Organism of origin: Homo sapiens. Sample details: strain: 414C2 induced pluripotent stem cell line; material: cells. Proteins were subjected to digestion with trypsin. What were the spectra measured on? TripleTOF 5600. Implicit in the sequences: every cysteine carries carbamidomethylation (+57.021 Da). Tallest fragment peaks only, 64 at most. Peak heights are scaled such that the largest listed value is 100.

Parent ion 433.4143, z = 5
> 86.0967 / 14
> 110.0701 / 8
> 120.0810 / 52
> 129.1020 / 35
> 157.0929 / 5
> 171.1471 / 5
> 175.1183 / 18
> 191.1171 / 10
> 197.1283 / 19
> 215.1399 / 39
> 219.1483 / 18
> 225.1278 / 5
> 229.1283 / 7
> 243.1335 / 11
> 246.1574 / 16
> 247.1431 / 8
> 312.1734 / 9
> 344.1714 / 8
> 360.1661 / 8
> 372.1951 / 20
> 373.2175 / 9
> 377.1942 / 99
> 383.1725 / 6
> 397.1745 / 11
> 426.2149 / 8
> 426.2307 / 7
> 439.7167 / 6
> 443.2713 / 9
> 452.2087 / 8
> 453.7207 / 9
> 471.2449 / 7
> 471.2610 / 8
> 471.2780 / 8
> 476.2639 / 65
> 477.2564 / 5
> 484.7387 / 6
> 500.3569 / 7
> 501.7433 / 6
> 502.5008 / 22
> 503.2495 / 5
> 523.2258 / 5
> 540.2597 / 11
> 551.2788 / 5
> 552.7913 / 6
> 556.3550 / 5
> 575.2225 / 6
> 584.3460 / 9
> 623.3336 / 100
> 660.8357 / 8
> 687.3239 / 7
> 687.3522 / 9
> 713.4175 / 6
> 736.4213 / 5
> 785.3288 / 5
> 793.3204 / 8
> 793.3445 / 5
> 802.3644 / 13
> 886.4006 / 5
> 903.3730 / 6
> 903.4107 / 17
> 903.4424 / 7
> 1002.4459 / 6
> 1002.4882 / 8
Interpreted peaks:
y1 +R	175.1183
y2 +H	312.1734
y3 +N	426.2149
y4 +N	540.2597
y5 +F	687.3239
y5²⁺	344.1714
y6 +D	802.3644
y7 +T	903.4107
y7²⁺	452.2087
y8 +V	1002.4882
y8²⁺	501.7433
y9²⁺ +V	551.2788
y6-NH3	785.3288
y15-NH3²⁺	886.4006
a2	129.1020
immonium L/I	86.0967
immonium H	110.0701
immonium F	120.0810
First choice: GVAFNHEGHLVVTDFNNHR
Confidence: 99%
Elemental formula: C95H139N31O28 | Precursor error: -2.5 ppm | Share of listed intensity explained: 27% | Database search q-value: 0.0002 | Species: Homo sapiens | Precursor neutral mass: 2162.035 Da